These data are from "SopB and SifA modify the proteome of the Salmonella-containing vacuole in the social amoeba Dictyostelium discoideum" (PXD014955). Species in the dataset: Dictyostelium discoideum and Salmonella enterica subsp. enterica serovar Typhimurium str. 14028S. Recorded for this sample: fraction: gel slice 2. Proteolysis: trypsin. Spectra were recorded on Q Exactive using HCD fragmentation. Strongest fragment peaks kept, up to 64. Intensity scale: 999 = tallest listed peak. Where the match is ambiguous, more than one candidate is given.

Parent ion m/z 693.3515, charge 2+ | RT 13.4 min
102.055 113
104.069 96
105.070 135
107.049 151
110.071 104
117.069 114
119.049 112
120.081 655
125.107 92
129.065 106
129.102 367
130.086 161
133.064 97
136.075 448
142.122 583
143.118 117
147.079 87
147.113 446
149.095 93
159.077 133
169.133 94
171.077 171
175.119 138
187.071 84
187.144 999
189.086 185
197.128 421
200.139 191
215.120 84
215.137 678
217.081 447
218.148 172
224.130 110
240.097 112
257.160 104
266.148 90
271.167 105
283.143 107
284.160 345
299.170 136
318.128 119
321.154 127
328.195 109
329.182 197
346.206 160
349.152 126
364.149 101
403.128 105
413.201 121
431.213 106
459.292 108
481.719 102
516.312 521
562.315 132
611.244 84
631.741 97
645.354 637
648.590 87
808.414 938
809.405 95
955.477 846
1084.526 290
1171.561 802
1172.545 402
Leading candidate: LTSEFYEGLQAK (near certain, 99%)
Mods: none
Calculated mass: 1384.6874 Da
Mass error: +0.7 ppm
Protein match: Centrosomal protein 224 (mtaA, Q1ZXQ8)
Neutral mass: 1384.688 Da
Identified fragments:
102.055 113 E immonium
104.069 96 ?
105.070 135 ?
107.049 151 ?
110.071 104 ?
117.069 114 ?
119.049 112 ?
120.081 655 F immonium
125.107 92 ?
129.065 106 ?
129.102 367 y1-H2O
130.086 161 y1-NH3
133.064 97 ?
136.075 448 Y immonium
142.122 583 ?
143.118 117 ?
147.079 87 ?
147.113 446 y1
149.095 93 ?
159.077 133 int EG-CO
169.133 94 ?
171.077 171 int TS-H2O
175.119 138 ?
187.071 84 int EG
187.144 999 a2
189.086 185 int TS
197.128 421 b2-H2O
200.139 191 y2-H2O
215.120 84 ?
215.137 678 b2
217.081 447 int SE
218.148 172 y2
224.130 110 ?
240.097 112 ?
257.160 104 ?
266.148 90 ?
271.167 105 ?
283.143 107 ?
284.160 345 b3-H2O
299.170 136 int GLQ
318.128 119 int TSE
321.154 127 ?
328.195 109 y3-H2O
329.182 197 y3-NH3
346.206 160 y3
349.152 126 ?
364.149 101 int SEF
403.128 105 ?
413.201 121 b4-H2O
431.213 106 b4
459.292 108 y4
481.719 102 ?
516.312 521 y5
562.315 132 ?
611.244 84 ?
631.741 97 ?
645.354 637 y6
648.590 87 ?
808.414 938 y7
809.405 95 ?
955.477 846 y8
1084.526 290 y9
1171.561 802 y10
1172.545 402 ?